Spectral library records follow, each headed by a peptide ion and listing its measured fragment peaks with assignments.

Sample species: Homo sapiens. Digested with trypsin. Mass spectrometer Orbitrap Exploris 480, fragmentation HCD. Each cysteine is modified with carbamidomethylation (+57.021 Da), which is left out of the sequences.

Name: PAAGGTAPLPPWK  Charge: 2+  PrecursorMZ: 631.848
- (129.102, 0.35) y1-H2O+
- (130.086, 0.28) y1-NH3+
- (141.102, 0.30) a2+
- (144.065, 0.48)
- (147.113, 0.43) y1+
- (169.097, 0.38) b2+
- (171.076, 0.23)
- (187.144, 0.24)
- (189.087, 1.00)
- (199.071, 0.35)
- (217.082, 0.39)
- (227.293, 0.88)
- (227.301, 0.24)
- (231.098, 0.17)
- (240.134, 0.18) b3+
- (246.181, 0.22)
- (328.114, 0.17)
- (513.783, 0.34)
- (527.298, 0.55) y4+
- (587.816, 0.18)
- (700.848, 0.15)
- (709.350, 0.21)
- (709.852, 0.23)
- (737.434, 0.15) y6+
- (764.865, 0.20)
- (765.368, 0.26)
- (773.873, 0.30)
- (774.373, 0.35)
- (790.429, 0.29)
- (829.390, 0.15)
- (829.888, 0.24)
- (838.394, 0.32)
- (838.895, 0.53)
- (889.499, 0.32)
- (927.516, 0.30)
- (928.516, 0.59)
- (1023.560, 0.25) y10+
- (1026.558, 0.14)
- (1094.597, 0.35) y11+
- (1165.634, 0.19) y12+
How sure: 99%

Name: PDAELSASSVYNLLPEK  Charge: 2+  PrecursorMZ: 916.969
- (120.081, 0.14)
- (129.102, 0.08) y1-H2O+
- (130.086, 0.06) y1-NH3+
- (147.113, 0.15) y1+
- (185.092, 0.06) a2+
- (213.087, 0.27) b2+
- (227.103, 0.10) int. PE
- (227.296, 0.71)
- (244.166, 0.09)
- (276.156, 0.05) y2+
- (284.124, 0.27) b3+
- (314.172, 0.05) int. AEL
- (355.198, 0.04) y3-H2O+
- (367.162, 0.06)
- (373.208, 1.00) y3+
- (385.172, 0.08) a4+
- (395.157, 0.05) b4-H2O+
- (413.167, 0.58) b4+
- (429.199, 0.05) int. DAEL
- (486.293, 0.17) y4+
- (498.256, 0.15) a5+
- (526.251, 0.28) b5+
- (553.226, 0.06)
- (595.273, 0.04) b6-H2O+
- (613.283, 0.11) b6+
- (666.310, 0.07) b7-H2O+
- (684.320, 0.06) b7+
- (713.420, 0.06) y6+
- (753.342, 0.05) b8-H2O+
- (771.353, 0.05) b8+
- (809.453, 0.04)
- (822.403, 0.04)
- (876.483, 0.17) y7+
- (898.960, 0.04)
- (907.961, 0.08) p-H2O++
- (935.485, 0.04)
- (939.443, 0.08) b10-H2O+
- (975.552, 0.06) y8+
- (1062.583, 0.20) y9+
- (1149.615, 0.30) y10+
How sure: 99%